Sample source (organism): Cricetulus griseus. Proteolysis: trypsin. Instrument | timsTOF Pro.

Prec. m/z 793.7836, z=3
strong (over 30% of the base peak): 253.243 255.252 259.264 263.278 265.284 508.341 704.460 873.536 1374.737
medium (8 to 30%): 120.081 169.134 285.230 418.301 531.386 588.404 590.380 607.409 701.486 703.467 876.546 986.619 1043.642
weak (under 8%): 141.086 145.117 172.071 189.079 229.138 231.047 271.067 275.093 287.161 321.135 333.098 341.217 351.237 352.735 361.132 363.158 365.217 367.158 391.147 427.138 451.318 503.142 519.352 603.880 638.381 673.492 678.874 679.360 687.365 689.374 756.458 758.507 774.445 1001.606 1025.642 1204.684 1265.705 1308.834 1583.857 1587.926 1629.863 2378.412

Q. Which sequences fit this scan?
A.
* (tmtpro)-ILGLGDLGC(cam)NGMGIPVGK(tmtpro) [confident, 99%]

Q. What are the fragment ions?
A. 172.07 is internal-NG; 341.22 is internal-LGLG; 352.74 is y4^2; 418.30 is b1; 451.32 is y1; 508.34 is y2; 531.39 is b2; 588.40 is b3; 590.38 is y3-NH3; 607.41 is y3; 673.49 is a4; 701.49 is b4; 704.46 is y4; 758.51 is b5; 873.54 is b6; 986.62 is b7; 1043.64 is b8; 1374.74 is b11

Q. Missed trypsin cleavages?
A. None present.

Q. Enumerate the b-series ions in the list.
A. b1, b2, b3, b4, b5, b6, b7, b8 and b11.